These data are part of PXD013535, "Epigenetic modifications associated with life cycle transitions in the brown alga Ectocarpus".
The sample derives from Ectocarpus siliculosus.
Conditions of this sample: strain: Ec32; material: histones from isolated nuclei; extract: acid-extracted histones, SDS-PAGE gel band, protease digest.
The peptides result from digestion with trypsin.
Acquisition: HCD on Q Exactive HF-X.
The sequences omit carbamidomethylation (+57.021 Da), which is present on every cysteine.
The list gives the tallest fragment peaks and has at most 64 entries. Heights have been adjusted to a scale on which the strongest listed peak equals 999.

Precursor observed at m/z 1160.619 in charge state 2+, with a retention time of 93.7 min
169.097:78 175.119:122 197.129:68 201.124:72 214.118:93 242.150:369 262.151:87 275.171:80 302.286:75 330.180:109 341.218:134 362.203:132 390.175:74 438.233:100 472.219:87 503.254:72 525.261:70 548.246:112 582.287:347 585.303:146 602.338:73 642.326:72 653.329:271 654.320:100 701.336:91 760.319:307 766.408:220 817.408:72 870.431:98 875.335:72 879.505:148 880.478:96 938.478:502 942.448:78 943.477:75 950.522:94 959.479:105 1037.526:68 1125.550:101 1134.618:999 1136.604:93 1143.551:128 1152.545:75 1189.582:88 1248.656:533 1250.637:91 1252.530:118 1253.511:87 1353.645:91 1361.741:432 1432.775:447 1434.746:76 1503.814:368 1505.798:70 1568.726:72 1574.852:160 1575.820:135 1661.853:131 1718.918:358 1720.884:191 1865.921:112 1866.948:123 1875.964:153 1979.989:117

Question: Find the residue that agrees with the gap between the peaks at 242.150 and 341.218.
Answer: It works out to 99.068, which fits valine (V) (residue mass 99.068).

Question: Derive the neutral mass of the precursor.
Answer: With 1.00728 as the proton mass, (m/z − 1.00728) × 2 = 2319.223 Da.

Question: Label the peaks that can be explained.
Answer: {"y3 +GAK": 275.171, "y4 +S": 362.203, "y5 +Y": 525.261, "y6 +G": 582.287, "y7 +A": 653.329, "y8 +L": 766.408, "y9 +L": 879.505, "y10 +A": 950.522, "y12 +PS": 1134.618, "y13 +N": 1248.656, "y14 +L": 1361.741, "y15 +A": 1432.775, "y16 +A": 1503.814, "y17 +A": 1574.852, "y18 +S": 1661.853, "y19 +G": 1718.918, "y21 +NF": 1979.989, "b3 +GAI": 242.150, "b4 +V": 341.218, "b6 +NF": 602.338, "b9 +GSA": 817.408, "b11 +AA": 959.479, "y2-NH3": 201.124, "b5-NH3": 438.233, "b6-NH3": 585.303, "b7-NH3": 642.326, "b10-H2O": 870.431, "internal-VN": 214.118}

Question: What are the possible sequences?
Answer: GAIVNFGSAAALNPSALLAGYSGAK [confident, 99%]

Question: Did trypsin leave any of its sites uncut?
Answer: Missed cleavages: none.

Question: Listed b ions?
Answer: b3, b4, b6, b9 and b11.

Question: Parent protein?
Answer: 3-ketoacyl-CoA reductase (Esi_0180_0009, D7FNT1), residues 226 to 250.

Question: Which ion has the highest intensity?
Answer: The signal at m/z 1134.618 corresponds to y12, namely the last 12 residues (PSALLAGYSGAK), charge 1+.